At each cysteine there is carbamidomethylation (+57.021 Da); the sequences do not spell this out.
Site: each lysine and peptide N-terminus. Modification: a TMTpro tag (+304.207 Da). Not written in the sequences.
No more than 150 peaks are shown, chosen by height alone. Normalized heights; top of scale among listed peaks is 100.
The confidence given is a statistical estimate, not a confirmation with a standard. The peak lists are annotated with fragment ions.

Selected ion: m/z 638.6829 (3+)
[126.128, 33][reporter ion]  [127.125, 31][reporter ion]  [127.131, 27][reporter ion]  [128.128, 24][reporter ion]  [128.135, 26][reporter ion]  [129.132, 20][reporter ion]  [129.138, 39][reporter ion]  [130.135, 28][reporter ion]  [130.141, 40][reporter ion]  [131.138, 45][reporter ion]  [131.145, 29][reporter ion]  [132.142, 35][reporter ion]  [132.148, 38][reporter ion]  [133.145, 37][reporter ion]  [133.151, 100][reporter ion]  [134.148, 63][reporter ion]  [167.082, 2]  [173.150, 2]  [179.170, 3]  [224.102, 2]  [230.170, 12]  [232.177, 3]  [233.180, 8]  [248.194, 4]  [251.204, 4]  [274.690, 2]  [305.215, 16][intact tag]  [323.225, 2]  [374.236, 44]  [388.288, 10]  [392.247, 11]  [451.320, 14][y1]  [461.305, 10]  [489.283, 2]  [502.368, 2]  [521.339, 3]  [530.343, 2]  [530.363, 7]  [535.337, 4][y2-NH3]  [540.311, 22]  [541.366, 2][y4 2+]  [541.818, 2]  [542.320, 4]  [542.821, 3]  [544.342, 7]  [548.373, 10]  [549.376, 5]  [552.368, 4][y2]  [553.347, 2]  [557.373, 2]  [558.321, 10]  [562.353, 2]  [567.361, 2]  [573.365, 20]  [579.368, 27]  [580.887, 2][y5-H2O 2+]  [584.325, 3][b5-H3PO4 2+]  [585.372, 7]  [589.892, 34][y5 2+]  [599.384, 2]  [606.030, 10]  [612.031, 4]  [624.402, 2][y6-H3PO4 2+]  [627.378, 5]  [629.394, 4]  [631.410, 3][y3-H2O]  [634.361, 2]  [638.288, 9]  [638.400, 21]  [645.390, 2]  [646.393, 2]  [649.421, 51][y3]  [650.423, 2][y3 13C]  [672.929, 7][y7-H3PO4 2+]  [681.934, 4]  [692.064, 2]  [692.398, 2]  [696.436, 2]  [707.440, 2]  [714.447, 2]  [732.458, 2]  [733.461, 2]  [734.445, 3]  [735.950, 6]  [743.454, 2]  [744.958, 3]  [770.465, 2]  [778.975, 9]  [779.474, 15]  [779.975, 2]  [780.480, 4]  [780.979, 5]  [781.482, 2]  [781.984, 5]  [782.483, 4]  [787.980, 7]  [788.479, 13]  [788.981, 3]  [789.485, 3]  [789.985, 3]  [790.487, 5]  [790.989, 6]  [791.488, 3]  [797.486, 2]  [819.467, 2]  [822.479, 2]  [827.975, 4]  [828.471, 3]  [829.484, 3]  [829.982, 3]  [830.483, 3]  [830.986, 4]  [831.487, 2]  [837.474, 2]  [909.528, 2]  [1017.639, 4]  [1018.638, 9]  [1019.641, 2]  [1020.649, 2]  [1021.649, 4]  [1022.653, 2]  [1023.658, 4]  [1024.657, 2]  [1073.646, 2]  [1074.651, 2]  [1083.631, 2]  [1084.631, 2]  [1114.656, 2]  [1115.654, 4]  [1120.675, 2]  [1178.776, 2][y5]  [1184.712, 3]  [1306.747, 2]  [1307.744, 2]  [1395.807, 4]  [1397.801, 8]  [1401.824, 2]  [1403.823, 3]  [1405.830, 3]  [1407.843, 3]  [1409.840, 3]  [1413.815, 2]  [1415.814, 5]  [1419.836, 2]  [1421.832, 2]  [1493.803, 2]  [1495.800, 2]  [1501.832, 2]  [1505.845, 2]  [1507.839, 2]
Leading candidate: S[Phospho]PS[Phospho]PKPTK
Conf.: 99%
Modified residues: phosphorylation on S1 and phosphorylation on S3
Theoretical neutral mass: 1913.0246 Da
Error: +1.2 ppm
Share of listed intensity explained: 57%
Backbone bonds with an ion: 5 of 7
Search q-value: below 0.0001
From protein: RNA-binding protein with serine-rich domain 1 (RNPS1, Q15287)
Taxon: Homo sapiens
Measured neutral mass: 1913.027 Da
Order not fixed by the main ion series: S1-S3

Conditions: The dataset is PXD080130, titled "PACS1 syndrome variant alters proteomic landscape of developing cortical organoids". Species of origin: Homo sapiens. Recorded for this sample: material: cortical organoids. Proteins were digested with trypsin. Fragmentation by HCD; spectra measured on Orbitrap Fusion Lumos.